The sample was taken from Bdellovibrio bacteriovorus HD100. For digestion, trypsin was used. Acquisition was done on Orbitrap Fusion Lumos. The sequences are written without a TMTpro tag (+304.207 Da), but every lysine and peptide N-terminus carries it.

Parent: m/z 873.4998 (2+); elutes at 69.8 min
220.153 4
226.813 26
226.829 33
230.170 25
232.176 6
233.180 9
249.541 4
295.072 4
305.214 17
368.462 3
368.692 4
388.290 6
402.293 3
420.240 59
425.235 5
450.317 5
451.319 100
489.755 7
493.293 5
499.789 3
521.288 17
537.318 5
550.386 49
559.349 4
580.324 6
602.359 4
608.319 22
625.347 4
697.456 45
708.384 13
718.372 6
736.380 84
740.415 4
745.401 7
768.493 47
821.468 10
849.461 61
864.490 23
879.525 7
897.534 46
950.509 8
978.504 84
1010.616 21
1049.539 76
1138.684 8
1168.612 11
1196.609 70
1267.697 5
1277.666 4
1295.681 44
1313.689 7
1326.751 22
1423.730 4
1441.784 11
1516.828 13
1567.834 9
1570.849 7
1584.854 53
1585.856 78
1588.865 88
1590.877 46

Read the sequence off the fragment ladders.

The precursor is at m/z 873.4998, its charge is 2+, and its neutral mass is 1744.985 Da.

y ladder (C-terminus first), start = water + proton (19.018):
y1 451.319: +432.301 = K(+304.21)
y2 550.386: +99.067 = V
y3 697.456: +147.070 = F
y4 768.493: +71.037 = A
y5 897.534: +129.041 = E
y6 1010.616: +113.082 = L/I
y7 1138.684: +128.068 = Q
y9 1326.751: +188.067 = possibly G + M, or S + T (order not shown)
From the last y ion to the whole peptide (MH+): 419.24 = D with the terminal +304.21

b ladder from the N-terminus, baseline proton = 1.007:
b1 420.240: +419.233 = D with the terminal +304.21
b2 521.288: +101.048 = T
b3 608.319: +87.031 = S
b4 736.380: +128.061 = Q
b5 849.461: +113.081 = L/I
b6 978.504: +129.043 = E
b7 1049.539: +71.035 = A
b8 1196.609: +147.070 = F
b9 1295.681: +99.072 = V
From the last b ion to the whole peptide (MH+ - H2O): 432.30 = K(+304.21)

The spectrum matches DTSQIEAFVK, whose calculated mass is 1744.986 Da. Note that the steps do not separate L from I.

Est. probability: 0.99
Peak labels: y1 at 451.319; b4 at 736.380; b6 at 978.504; b7 at 1049.539; b8 at 1196.609; b5 at 849.461; b1 at 420.240; y2 at 550.386; y4 at 768.493; y5 at 897.534; y3 at 697.456; b9 at 1295.681; precursor-18(2+) at 864.490; y9 at 1326.751; b3 at 608.319; y6 at 1010.616; b2 at 521.288; whole tag at 305.214; a4 at 708.384; a8 at 1168.612; a5 at 821.468; y7 at 1138.684; a6 at 950.509; y5-18 at 879.525; b4-18 at 718.372; a3 at 580.324; a2 at 493.293; b9-18 at 1277.666